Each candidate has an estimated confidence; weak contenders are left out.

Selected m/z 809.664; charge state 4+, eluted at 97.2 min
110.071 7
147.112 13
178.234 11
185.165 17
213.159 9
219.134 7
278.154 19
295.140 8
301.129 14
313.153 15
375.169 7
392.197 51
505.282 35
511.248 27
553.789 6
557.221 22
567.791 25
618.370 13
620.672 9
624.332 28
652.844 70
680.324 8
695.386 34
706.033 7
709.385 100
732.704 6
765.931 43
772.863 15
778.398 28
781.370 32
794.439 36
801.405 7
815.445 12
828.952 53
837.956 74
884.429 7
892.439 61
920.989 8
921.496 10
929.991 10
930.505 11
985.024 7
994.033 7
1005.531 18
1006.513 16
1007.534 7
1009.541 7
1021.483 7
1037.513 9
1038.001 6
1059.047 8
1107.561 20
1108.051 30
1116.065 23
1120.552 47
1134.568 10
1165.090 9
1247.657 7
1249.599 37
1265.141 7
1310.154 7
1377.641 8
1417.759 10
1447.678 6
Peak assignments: H immonium (110.071), y1+ (147.112), y2+ (278.154), int. PSQ-H2O (295.140), b2+ (301.129), int. PSQ (313.153), y3-NH3+ (375.169), y3+ (392.197), y4+ (505.282), b8++ (511.248), int. PSQED (557.221), b9++ (567.791), y5+ (618.370), b10++ (624.332), b11++ (652.844), y11-H2O++ (680.324), b19+++ (706.033), b12++ (709.385), b13++ (765.931), y13-NH3++ (772.863), y6+ (778.398), y13++ (781.370), b14++ (794.439), b15-H2O++ (828.952), b15++ (837.956), b7+ (884.429), y7+ (892.439), b17-H2O++ (920.989), b17-NH3++ (921.496), b17++ (929.991), b18-H2O++ (985.024), b18++ (994.033), y8+ (1005.531), b8+ (1021.483), b20-NH3++ (1107.561), b20++ (1116.065), y9+ (1120.552), b9+ (1134.568), b10+ (1247.657), y10+ (1249.599), y11+ (1377.641), b12+ (1417.759), y12-NH3+ (1447.678)
Best match: HYLDQLNHILGILGSPSQEDLNC(cam)IINMK
ID confidence: confident
Also possible: none
Modified residues: carbamidomethylation on C23; Formula: C141H227N39O44S2; Calculated mass: 3234.6166 Da; Bonds covered: 21 of 27; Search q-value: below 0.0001; Organism: Mus musculus; Observed mass: 3234.627 Da; Order not fixed by the main ion series: H1-Y2, L3-N7, P16-S17

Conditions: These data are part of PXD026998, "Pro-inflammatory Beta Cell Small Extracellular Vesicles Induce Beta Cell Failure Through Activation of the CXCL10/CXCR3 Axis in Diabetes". Origin (species): Mus musculus. The enzyme used for digestion was trypsin. Precursors were fragmented using HCD; instrument: Orbitrap Fusion Lumos.